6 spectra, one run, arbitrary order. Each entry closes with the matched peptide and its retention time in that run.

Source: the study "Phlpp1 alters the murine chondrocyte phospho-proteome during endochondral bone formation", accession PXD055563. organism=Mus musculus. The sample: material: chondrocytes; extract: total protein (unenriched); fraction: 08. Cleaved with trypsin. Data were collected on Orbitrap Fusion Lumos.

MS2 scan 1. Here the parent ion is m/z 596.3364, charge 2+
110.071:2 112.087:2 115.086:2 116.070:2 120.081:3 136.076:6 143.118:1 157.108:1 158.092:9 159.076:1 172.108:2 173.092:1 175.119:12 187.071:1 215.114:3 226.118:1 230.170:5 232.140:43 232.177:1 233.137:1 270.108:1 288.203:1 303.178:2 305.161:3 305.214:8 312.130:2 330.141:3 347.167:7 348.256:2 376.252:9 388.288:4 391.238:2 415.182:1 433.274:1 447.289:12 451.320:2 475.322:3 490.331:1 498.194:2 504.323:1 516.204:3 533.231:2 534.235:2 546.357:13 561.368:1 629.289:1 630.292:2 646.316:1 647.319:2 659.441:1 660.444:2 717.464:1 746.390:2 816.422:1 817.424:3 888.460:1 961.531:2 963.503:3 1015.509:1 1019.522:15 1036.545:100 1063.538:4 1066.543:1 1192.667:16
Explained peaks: 175.119 -> y1 | 232.140 -> y2 | 347.167 -> y3 | 533.231 -> y5 | 646.316 -> y6 | 816.422 -> y8 | 376.252 -> b1 | 447.289 -> b2 | 546.357 -> b3 | 659.441 -> b4 | 157.108 -> y1-H2O | 158.092 -> y1-NH3 | 215.114 -> y2-NH3 | 330.141 -> y3-NH3 | 516.204 -> y5-NH3 | 629.289 -> y6-NH3 | 348.256 -> a1 | 415.182 -> int(LGEN[Deamidated]) | 112.087 -> imm. R-NH3 | 305.214 -> whole tag
Putative IDs:
- [TMTpro]-AAVLGEN[Deamidated]GR (99%)
tR = 48.8 min

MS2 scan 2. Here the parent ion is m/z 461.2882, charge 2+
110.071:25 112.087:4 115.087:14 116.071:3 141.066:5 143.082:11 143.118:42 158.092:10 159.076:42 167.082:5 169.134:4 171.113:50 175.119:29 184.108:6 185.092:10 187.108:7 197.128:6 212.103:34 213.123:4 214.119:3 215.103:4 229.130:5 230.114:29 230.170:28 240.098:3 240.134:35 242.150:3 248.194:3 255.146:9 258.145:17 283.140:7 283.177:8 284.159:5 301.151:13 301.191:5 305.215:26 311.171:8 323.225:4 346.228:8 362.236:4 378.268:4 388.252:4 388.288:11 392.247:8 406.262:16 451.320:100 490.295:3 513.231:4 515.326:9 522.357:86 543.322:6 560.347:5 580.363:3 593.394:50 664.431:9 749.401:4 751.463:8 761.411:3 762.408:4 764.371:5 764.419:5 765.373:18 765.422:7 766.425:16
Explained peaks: 451.320 -> y1 | 522.357 -> y2 | 593.394 -> y3 | 664.431 -> y4 | 751.463 -> y5 | 171.113 -> b2 | 258.145 -> b3 | 240.134 -> b3-H2O | 311.171 -> b4-H2O | 143.118 -> a2 | 115.087 -> int(AA-CO) | 141.066 -> int(AS-H2O) | 143.082 -> int(AA) | 159.076 -> int(AS) | 212.103 -> int(ASA-H2O) | 214.119 -> int(AAA) | 230.114 -> int(ASA) | 301.151 -> int(ASAA) | 305.215 -> whole tag
Putative IDs:
- VASAAAK[TMTpro] (98%)
tR = 22.4 min

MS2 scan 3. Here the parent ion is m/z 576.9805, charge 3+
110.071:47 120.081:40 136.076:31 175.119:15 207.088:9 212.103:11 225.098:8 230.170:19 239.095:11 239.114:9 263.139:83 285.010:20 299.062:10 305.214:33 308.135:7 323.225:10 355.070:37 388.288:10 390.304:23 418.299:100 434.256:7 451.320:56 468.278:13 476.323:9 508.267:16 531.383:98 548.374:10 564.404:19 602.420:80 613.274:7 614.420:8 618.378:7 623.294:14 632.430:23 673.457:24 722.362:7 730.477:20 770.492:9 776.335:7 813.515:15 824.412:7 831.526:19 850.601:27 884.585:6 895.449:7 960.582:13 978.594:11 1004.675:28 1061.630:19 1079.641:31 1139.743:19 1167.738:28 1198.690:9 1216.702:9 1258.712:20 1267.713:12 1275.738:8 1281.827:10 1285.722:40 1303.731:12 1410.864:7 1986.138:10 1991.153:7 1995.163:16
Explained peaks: 263.139 -> y2 | 418.299 -> b1 | 531.383 -> b2 | 602.420 -> b3 | 673.457 -> b4 | 730.477 -> b5 | 831.526 -> b6 | 978.594 -> b7 | 1079.641 -> b8 | 1216.702 -> b9 | 1303.731 -> b10 | 813.515 -> b6-H2O | 960.582 -> b7-H2O | 1061.630 -> b8-H2O | 1198.690 -> b9-H2O | 1285.722 -> b10-H2O | 390.304 -> a1 | 1275.738 -> a10 | 207.088 -> int(HS-H2O) | 225.098 -> int(HS) | 239.114 -> int(TH) | 110.071 -> imm. H | 120.081 -> imm. F | 136.076 -> imm. Y | 305.214 -> whole tag
Putative IDs:
- [TMTpro]-LLAAGTFTHSYPF (99%)
tR = 109.8 min

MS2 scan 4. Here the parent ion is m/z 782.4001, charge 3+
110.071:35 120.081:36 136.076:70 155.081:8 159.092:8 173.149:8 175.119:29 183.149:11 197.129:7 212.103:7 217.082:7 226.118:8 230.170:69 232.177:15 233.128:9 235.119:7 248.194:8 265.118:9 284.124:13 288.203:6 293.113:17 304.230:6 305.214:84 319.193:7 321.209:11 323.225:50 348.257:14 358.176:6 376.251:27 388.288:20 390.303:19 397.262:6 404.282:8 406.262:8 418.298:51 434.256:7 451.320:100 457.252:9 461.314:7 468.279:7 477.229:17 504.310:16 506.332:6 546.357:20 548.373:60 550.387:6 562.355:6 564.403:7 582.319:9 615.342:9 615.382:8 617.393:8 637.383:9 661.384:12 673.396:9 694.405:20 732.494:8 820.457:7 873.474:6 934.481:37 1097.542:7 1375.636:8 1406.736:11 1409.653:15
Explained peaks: 451.320 -> y1 | 637.383 -> y3 | 319.193 -> y3(2+) | 694.405 -> y4 | 418.298 -> b1 | 546.357 -> b2 | 661.384 -> b3 | 934.481 -> b6 | 1097.542 -> b7 | 1375.636 -> b9 | 562.355 -> y2-H2O | 390.303 -> a1 | 136.076 -> imm. Y | 305.214 -> whole tag
Putative IDs:
- [TMTpro]-IQN[Deamidated]TGDYYDLYGGEK[TMTpro] (99%)
tR = 86.5 min

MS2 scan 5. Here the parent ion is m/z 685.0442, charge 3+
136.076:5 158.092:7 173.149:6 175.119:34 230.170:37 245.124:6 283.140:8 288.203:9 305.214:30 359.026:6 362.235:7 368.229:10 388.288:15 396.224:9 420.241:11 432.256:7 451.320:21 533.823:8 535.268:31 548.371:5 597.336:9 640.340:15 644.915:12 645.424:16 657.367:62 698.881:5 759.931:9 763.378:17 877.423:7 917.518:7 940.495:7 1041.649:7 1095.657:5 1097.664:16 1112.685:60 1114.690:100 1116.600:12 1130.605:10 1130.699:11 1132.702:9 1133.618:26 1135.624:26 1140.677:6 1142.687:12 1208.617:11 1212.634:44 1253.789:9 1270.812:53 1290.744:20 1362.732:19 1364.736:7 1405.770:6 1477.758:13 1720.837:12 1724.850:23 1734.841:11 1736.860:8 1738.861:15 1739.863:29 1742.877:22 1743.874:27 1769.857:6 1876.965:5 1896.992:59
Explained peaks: 175.119 -> y1 | 432.256 -> y4 | 657.367 -> y7 | 1290.744 -> y10 | 1405.770 -> y11 | 759.931 -> y12(2+) | 420.241 -> b1 | 535.268 -> b2 | 763.378 -> b4 | 877.423 -> b5 | 698.881 -> b7(2+) | 158.092 -> y1-NH3 | 245.124 -> y2-NH3 | 640.340 -> y7-NH3 | 283.140 -> int(PGAG) | 396.224 -> int(PGAGL) | 305.214 -> whole tag
Putative IDs:
- [TMTpro]-DDIDNSK[TMTpro]PGAGLSR (99%)
tR = 50.7 min

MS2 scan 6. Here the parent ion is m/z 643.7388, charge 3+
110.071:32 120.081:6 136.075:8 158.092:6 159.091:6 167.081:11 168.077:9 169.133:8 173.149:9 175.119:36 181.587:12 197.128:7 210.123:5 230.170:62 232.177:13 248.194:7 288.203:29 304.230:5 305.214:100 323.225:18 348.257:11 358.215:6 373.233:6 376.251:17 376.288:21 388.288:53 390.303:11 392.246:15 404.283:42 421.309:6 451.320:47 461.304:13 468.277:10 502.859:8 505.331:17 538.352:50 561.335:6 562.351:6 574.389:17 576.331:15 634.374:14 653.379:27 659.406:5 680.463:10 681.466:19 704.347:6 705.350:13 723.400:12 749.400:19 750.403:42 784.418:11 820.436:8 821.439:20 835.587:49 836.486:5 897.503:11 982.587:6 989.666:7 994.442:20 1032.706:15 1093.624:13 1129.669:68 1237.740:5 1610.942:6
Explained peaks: 451.320 -> y1 | 538.352 -> y2 | 653.379 -> y3 | 784.418 -> y4 | 897.503 -> y5 | 1093.624 -> y7 | 404.283 -> b1 | 1032.706 -> b4 | 376.288 -> a1 | 305.214 -> whole tag
Putative IDs:
- [TMTpro]-VK[TMTpro]PVLMN[Deamidated]SK[TMTpro] (99%)
tR = 74.4 min